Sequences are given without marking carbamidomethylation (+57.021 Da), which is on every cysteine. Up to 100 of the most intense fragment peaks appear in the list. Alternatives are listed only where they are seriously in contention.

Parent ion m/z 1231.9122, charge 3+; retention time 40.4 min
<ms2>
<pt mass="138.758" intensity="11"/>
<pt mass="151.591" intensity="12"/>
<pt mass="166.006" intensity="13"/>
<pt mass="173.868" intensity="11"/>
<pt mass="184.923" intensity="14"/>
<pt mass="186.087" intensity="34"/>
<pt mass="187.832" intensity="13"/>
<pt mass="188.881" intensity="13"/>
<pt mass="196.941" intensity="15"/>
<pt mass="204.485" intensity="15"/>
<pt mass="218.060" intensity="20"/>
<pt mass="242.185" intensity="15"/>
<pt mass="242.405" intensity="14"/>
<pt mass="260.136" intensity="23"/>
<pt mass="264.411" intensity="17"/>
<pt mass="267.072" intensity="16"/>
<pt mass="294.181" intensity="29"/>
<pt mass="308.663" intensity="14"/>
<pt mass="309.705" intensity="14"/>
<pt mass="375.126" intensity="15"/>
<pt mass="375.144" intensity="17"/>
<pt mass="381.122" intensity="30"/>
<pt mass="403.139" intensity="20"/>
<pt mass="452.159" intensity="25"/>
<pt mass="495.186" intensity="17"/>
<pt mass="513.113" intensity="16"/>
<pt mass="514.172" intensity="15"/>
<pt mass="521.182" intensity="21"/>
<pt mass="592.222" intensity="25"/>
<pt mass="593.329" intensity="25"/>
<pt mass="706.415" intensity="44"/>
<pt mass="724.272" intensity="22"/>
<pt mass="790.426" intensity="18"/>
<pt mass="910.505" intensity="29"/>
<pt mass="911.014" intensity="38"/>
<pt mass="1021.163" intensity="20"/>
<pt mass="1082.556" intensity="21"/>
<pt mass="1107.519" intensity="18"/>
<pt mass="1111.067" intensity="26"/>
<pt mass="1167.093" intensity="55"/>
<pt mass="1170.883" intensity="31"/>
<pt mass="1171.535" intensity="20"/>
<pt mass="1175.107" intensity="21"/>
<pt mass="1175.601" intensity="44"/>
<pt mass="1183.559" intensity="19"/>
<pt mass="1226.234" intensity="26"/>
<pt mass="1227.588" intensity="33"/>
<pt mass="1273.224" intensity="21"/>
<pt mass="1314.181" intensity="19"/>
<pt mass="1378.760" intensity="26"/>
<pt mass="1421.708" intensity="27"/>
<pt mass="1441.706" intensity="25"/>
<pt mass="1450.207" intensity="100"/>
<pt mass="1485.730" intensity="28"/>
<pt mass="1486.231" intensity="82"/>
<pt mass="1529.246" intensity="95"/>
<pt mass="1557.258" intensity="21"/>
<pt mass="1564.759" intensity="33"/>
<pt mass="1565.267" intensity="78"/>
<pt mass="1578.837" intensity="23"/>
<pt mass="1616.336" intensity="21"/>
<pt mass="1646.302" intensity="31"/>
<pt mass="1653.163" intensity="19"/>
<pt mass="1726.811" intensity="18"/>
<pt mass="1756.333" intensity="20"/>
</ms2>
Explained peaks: 294.18 = y2 +FK, 593.33 = y5 +GLE, 706.42 = y6 +I, 1378.76 = y12, 1578.84 = y14 +AE, 910.51 = y16^2 +LK, 1082.56 = y19^2 +NDD, 1111.07 = y20^2 +G, 1175.11 = y21^2 +Q, 1421.71 = y25^2, 1450.21 = y26^2 +G, 1485.73 = y27^2 +A, 1529.25 = y28^2 +S, 1564.76 = y29^2 +A, 1646.30 = y30^2 +Y, 186.09 = b2 +GQ, 403.14 = b4 +GC, 724.27 = b7 +YAS, 1441.71 = y26-NH3^2, 375.14 = a4, 1226.23 = precursor-NH3^3, 381.12 = internal GCY, 452.16 = internal GCYA, 911.01 = y16^2 isotope, 1175.60 = y21^2 isotope, 1486.23 = y27^2 isotope, 1565.27 = y29^2 isotope
Peptide matches:
#1 GQGCYASAGGCYLQGNDDLKAETSINKEIGLEFK, 90%
Modified residues: only the fixed ones | Chemical formula: C157H245N43O56S2 | Calculated mass: 3692.7087 Da | Precursor mass error: +1.6 ppm | Explained intensity: 58% | Residues the ladder does not order: G1-Q2, G3-C4, G10-L13, N16-D18, L19-K20, A21-E22, T23-E28, G30-E32, F33-K34

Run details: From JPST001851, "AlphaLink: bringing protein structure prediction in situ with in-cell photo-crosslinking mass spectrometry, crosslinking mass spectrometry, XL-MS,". Species of origin: Escherichia coli. The digesting enzyme was trypsin. Measured on Orbitrap Fusion Lumos.